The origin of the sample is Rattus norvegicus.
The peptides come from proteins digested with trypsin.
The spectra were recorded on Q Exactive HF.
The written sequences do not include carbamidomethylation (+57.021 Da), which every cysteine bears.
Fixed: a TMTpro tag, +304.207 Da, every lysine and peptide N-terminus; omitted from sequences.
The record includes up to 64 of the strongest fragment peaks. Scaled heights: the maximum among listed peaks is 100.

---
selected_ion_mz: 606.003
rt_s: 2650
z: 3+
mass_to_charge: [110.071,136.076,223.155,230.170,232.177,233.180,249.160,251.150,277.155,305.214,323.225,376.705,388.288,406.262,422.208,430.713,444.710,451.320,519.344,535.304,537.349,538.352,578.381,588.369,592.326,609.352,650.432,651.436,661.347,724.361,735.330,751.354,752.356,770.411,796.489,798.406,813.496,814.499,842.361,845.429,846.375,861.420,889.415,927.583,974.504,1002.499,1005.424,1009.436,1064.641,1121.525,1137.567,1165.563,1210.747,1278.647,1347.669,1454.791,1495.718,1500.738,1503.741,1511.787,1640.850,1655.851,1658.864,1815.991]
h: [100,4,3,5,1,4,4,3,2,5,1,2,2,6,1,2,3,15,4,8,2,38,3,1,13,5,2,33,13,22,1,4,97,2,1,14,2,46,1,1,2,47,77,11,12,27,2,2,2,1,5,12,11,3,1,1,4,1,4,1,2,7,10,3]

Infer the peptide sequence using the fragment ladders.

The precursor at m/z 606.003, charge 3+, has a neutral mass of 1814.987 Da.

Beginning at water plus a proton (19.018), read the y ions from the C-terminus:
y1 451.320: +432.302 = K(+304.21)
y2 538.352: +87.032 = S
y3 651.436: +113.084 = L/I
y4 814.499: +163.063 = Y
y5 927.583: +113.084 = L/I
y6 1064.641: +137.058 = H
Spacing between the final y ion and MH+: 751.35 = residues left unassigned

b ions, from the N-terminus, starting at a proton (1.007):
b1 406.262: +405.255 = T with the terminal +304.21
b2 535.304: +129.042 = E
b3 592.326: +57.022 = G
b4 752.356: +160.030 = C(+57.02)
b5 889.415: +137.059 = H
b6 1002.499: +113.084 = L/I
b7 1165.563: +163.064 = Y
b8 1278.647: +113.084 = L/I
Subtracting water and the last b ion from MH+: 519.34 = a gap, perhaps K(+304.21) + S

Matched to TEGCHLYLSK, 1814.985 Da calc. The mass differences alone cannot distinguish L from I.

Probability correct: 99%
Annotated peaks: 110.071 imm(H); 136.076 imm(Y); 223.155 internal HL-CO; 249.160 internal LY-CO; 251.150 internal HL; 277.155 internal LY; 305.214 tag ion; 406.262 b1; 451.320 y1; 535.304 b2; 538.352 y2; 592.326 b3; 651.436 y3; 724.361 a4; 752.356 b4; 796.489 y4-H2O; 814.499 y4; 861.420 a5; 889.415 b5; 927.583 y5; 974.504 a6; 1002.499 b6; 1064.641 y6; 1137.567 a7; 1165.563 b7; 1278.647 b8; 1347.669 b9-H2O; 1815.991 prec